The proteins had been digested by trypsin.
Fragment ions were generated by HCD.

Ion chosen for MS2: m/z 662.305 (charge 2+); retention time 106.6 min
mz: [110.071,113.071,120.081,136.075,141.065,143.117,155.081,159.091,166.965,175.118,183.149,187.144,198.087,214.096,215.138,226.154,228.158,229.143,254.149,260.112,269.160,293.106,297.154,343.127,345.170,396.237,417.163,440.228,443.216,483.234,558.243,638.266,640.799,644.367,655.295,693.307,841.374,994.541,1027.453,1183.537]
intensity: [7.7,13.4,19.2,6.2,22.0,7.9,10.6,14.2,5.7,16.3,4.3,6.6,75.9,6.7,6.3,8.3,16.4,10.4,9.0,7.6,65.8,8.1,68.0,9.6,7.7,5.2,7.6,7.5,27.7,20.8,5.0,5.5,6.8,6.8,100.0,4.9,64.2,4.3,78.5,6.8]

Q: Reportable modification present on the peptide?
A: Yes, this peptide has carbamylation on the N-terminus.

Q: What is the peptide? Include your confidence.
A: [Carbamyl]-PGVWWPDMHR (0.99)

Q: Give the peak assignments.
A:
110.071,imm. H
113.071,a1+
141.065,b1+
159.091,imm. W
175.118,y1+
198.087,b2+
269.160,a3+
297.154,b3+
443.216,y3+
483.234,b4+
558.243,y4+
638.266,y5-NH3+
655.295,y5+
841.374,y6+
1027.453,y7+
1183.537,y9+

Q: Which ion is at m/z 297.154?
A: The ion observed at m/z 297.154 is b3+. It represents the first 3 residues (PGV), charge 1+.

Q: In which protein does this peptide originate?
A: Xaa-Pro dipeptidase (PEPD, P12955), residues 322 to 331.

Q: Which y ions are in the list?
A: y1, y3, y4, y5, y6, y7 and y9.

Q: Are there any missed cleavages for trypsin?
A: It has none.